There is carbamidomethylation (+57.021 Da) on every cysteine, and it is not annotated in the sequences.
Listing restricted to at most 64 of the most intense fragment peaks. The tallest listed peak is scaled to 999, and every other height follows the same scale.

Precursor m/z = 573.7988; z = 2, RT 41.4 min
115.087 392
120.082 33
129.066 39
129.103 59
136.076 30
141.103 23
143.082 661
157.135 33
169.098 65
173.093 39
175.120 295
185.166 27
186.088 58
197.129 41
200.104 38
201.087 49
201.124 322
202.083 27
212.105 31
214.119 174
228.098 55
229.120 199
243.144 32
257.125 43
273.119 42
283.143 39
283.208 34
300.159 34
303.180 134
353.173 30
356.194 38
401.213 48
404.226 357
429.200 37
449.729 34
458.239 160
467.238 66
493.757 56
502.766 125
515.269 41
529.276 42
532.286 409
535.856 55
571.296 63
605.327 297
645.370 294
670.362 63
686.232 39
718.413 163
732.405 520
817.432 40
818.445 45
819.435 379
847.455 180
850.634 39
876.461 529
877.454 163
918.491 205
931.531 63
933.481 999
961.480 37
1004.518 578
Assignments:
- 115.087: a2
- 129.066: internal AG
- 143.082: b2
- 175.120: y1
- 186.088: internal AGG
- 200.104: internal AAG
- 201.124: internal SL
- 202.083: internal GGS
- 214.119: b3
- 257.125: internal AAGG
- 273.119: internal AGGS
- 303.180: y2
- 401.213: y7-H2O^2
- 404.226: y3
- 458.239: y9-H2O^2
- 467.238: y9^2
- 493.757: y10-H2O^2
- 502.766: y10^2
- 529.276: y11-H2O^2
- 532.286: y4
- 645.370: y5
- 732.405: y6
- 819.435: y7
- 876.461: y8
- 933.481: y9
- 1004.518: y10
Best match: AAAGGSSLQTQR
Confidence: 0.99
Lower-ranked matches: nothing close
Chemical formula: C45H79N17O18 | Calculated monoisotopic mass: 1145.5789 Da | Intensity explained: 73% | Protein match: Prickle-like protein 4 (PRICKLE4, Q2TBC4) | Protein positions: 249-260 | Taxon: Homo sapiens | Neutral mass: 1145.583 Da | Stretches of unproven order: none

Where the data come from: Species of origin: Homo sapiens. Which fragmentation method? HCD.